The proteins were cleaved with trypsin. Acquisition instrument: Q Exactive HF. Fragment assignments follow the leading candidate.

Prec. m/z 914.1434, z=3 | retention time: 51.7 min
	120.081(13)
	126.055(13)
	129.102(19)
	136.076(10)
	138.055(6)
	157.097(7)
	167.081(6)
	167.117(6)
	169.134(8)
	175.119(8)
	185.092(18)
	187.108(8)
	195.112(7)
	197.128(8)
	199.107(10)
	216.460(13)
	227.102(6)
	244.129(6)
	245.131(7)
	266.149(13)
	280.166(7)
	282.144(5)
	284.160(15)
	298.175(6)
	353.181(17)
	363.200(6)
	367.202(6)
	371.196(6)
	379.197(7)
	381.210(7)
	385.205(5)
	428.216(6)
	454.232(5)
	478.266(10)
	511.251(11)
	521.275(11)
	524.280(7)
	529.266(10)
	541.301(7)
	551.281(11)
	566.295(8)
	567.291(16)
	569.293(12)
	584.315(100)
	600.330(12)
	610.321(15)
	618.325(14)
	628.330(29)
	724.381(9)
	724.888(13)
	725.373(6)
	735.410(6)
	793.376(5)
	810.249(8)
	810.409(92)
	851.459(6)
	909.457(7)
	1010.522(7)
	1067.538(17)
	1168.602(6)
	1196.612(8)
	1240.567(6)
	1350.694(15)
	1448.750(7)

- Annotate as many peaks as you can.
  175.119: y(1) +R, 584.315: y(5), 810.409: y(7) +PE, 1067.538: y(10) +GTV, 1350.694: y(13) +PSV, 724.381: y(14)++ +P, 185.092: b(2) +SP, 284.160: b(3) +V, 385.205: b(4) +T, 529.266: b(6) +SG, 628.330: b(7) +V, 725.373: b(8) +P, 1010.522: b(11) +TPS, 1196.612: b(13) +VS, 567.291: y(5)-NH3, 793.376: y(7)-NH3, 618.325: y(12)-H2O++, 167.081: b(2)-H2O, 266.149: b(3)-H2O, 367.202: b(4)-H2O, 454.232: b(5)-H2O, 511.251: b(6)-H2O, 610.321: b(7)-H2O, 157.097: a(2), 167.117: int. PP-CO, 169.134: int. PV-CO, 187.108: int. SV, 195.112: int. PP, 197.128: int. PV, 199.107: int. PT, 227.102: int. PE, 244.129: int. SGV, 280.166: int. PVT-H2O, 282.144: int. SPP, 298.175: int. PVT, 379.197: int. SPPP, 381.210: int. VSPP, 478.266: int. PPPSV, 541.301: int. PVTSGV, 569.293: int. PTPSVS, 724.888: y(14)++ isotope

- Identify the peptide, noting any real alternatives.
  SPVTSGVPTPSVSPPPSVGTVPEPPQSR (confidence 99%)

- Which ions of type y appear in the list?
  y1, y5, y7, y10, y13 and y14.

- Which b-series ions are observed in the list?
  b2, b3, b4, b6, b7, b8, b11 and b13.